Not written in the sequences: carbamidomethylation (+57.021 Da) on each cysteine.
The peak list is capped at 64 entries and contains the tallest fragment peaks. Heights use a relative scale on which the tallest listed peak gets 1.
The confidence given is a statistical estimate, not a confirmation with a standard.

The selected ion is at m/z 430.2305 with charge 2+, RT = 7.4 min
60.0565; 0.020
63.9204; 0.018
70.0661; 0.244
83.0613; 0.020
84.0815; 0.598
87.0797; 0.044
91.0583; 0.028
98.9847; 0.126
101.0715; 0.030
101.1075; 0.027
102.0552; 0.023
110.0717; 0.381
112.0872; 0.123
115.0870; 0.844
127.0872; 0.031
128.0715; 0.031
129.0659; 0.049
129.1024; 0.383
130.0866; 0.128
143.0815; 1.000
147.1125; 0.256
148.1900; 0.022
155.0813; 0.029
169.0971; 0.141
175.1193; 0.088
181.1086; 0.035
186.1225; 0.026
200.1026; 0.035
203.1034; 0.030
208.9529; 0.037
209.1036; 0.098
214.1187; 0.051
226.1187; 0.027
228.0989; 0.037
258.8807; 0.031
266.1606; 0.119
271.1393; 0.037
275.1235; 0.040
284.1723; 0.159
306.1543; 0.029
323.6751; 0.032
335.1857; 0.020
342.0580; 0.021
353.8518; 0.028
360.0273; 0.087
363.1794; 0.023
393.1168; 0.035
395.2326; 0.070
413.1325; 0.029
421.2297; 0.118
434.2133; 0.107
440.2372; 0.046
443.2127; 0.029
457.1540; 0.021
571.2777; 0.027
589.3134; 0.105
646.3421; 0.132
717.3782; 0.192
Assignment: AAAGPAHHK (prob. 0.99)
Modifications: none; Elemental formula: C37H58N14O10; Explained intensity: 82%; Bond coverage: 6 of 8; Stretches of unproven order: P5-A6
Ion assignments: 147.11 y1 | 284.17 y2 | 421.23 y3 | 589.31 y5 | 646.34 y6 | 323.68 y6 2+ | 717.38 y7 | 143.08 b2 | 214.12 b3 | 271.14 b4 | 129.10 y1-H2O | 130.09 y1-NH3 | 266.16 y2-H2O | 115.09 a2 | 186.12 a3 | 101.07 AG-CO internal | 127.09 GP-CO internal | 129.07 AG internal | 155.08 GP internal | 169.10 PA internal | 181.11 AH-CO internal | 200.10 AAG internal | 209.10 AH internal | 226.12 AGP internal | 275.12 HH internal | 306.15 PAH internal | 363.18 GPAH internal | 443.21 PAHH internal | 70.07 imm P | 84.08 imm K-NH3 | 101.11 imm K | 110.07 imm H

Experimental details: Taxonomy: Homo sapiens. The proteins underwent trypsin digestion. Fragmentation was carried out by HCD.